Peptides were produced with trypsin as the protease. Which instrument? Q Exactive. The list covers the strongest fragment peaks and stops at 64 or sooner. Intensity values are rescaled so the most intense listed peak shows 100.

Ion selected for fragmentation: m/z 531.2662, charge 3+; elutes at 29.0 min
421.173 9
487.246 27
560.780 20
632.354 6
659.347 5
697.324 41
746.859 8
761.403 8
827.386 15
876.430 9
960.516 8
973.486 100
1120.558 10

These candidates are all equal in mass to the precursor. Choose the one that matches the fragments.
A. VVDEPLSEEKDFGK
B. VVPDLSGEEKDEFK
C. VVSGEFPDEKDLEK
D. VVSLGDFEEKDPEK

C: VVSGEFPDEKDLEK.

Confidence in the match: 99%
Peak annotations: 973.486 y8; 697.324 y12(2+); 487.246 y8(2+); 560.780 y9(2+); 1120.558 y9; 421.173 internal SGEF; 876.430 y7; 746.859 y13(2+); 761.403 y6; 632.354 y5